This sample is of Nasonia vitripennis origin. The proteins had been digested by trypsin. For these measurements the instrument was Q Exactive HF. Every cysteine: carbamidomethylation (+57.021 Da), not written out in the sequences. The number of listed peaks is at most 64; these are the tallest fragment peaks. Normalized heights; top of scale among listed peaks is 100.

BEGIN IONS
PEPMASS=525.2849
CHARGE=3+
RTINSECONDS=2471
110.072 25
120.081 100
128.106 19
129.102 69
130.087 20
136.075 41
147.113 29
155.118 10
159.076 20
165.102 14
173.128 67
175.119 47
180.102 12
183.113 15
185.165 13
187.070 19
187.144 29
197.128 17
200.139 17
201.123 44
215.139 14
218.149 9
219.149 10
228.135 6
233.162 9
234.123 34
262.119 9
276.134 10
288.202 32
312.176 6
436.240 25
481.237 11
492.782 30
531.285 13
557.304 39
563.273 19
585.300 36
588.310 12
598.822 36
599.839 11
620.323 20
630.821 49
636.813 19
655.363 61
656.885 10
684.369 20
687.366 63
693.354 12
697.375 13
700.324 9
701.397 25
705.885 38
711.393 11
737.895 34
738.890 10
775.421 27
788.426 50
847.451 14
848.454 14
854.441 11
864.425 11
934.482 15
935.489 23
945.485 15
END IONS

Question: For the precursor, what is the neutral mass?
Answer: A neutral mass of 1572.833 Da follows from (m/z − 1.00728) × 3.

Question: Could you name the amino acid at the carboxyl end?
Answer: Arginine, symbol R.

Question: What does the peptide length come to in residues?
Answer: Number of residues: 13.

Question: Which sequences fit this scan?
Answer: VTLM(ox)EIPSRNEIR [99%]

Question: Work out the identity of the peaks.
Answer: 175.119 -> y1 | 288.202 -> y2 | 531.285 -> y4 | 436.240 -> y7^2+ | 492.782 -> y8^2+ | 557.304 -> y9^2+ | 630.821 -> y10^2+ | 687.366 -> y11^2+ | 201.123 -> b2 | 854.441 -> y7-NH3 | 598.822 -> y10-CH4SO^2+ | 655.363 -> y11-CH4SO^2+ | 183.113 -> b2-H2O | 173.128 -> a2

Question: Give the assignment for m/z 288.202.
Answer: m/z: 288.202 | Ion: y2 | Description: the last 2 residues (IR), charge 1+

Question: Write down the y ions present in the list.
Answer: y1, y2, y4, y7, y8, y9, y10 and y11.